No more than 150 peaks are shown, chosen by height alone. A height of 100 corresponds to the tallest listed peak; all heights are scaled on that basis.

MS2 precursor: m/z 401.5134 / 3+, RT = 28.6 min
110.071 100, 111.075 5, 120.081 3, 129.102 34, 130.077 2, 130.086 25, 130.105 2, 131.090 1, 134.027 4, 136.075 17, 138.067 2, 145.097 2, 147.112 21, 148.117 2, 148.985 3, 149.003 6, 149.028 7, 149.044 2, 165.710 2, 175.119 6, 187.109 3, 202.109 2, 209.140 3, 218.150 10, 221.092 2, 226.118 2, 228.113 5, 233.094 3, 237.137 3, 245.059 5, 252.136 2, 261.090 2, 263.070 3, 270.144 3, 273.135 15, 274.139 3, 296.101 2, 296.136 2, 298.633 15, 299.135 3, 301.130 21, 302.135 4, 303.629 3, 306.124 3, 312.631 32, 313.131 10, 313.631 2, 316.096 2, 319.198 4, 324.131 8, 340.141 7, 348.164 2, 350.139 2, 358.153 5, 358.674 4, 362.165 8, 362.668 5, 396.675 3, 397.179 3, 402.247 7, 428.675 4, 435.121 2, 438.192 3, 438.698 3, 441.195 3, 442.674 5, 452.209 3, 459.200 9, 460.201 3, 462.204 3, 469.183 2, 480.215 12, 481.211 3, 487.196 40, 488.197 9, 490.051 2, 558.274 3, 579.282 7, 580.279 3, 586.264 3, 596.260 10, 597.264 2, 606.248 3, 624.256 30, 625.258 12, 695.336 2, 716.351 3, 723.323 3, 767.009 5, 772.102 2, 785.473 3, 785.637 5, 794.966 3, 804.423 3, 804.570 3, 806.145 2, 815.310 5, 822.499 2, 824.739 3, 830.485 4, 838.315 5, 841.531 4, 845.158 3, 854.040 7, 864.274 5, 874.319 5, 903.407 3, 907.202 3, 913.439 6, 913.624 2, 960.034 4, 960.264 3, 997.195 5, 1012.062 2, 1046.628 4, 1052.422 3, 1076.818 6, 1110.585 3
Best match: HYGEHVC[+58.0055]TAK, very strong, 99%
Modified residues: carboxymethylation on C7; Elemental formula: C51H75N15O17S; Precursor error: -0.2 ppm; Matched intensity: 67%; Source protein: Myb-binding protein 1A (MYBBP1A, Q9BQG0); Species: Homo sapiens; Neutral mass: 1201.518 Da; Stretches of unproven order: H1-Y2
Marked peaks:
- 110.07: H immonium
- 487.20: b4+
- 129.10: y1-H2O+
- 312.63: b5++
- 624.26: b5+
- 130.09: y1-NH3+
- 301.13: b2+
- 147.11: y1+
- 136.08: Y immonium
- 273.14: a2+
- 480.22: y4+
- 625.26: b5+ isotope
- 313.13: b5++ isotope
- 596.26: a5+
- 218.15: y2+
- 459.20: a4+
- 488.20: b4+ isotope
- 362.17: b6++
- 324.13: int GEH
- 579.28: y5+
- 340.14: b3-H2O+
- 358.15: b3+
- 245.06: int C[+58.0055]T-H2O
- 362.67: b6++ isotope
- 442.67: b7++
- 111.08: H immonium isotope
- 302.14: b2+ isotope
- 358.67: y6++
- 319.20: y3+
- 209.14: int HV-CO
- 462.20: y4-H2O+
- 237.14: int HV
- 606.25: b5-H2O+
- 263.07: int C[+58.0055]T
- 303.63: b5-H2O++
- 233.09: int VC[+58.0055]-CO
- 716.35: y6+
- 274.14: a2+ isotope
- 723.32: b6+
- 460.20: a4+ isotope
- 130.11: y1-H2O+ isotope
- 313.63: b5++ 2nd isotope
- 469.18: b4-H2O+
- 597.26: a5+ isotope
- 221.09: int YG
- 261.09: int VC[+58.0055]
- 148.12: y1+ isotope
- 131.09: y1-NH3+ isotope

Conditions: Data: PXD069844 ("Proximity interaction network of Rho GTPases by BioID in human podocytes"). Source organism: Homo sapiens. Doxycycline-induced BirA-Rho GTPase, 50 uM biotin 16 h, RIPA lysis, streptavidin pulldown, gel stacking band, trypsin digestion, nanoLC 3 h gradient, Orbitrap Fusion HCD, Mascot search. Sample conditions: material: immortalized podocytes, streptavidin pulldown. Proteolysis: trypsin. Data were collected on Orbitrap Fusion.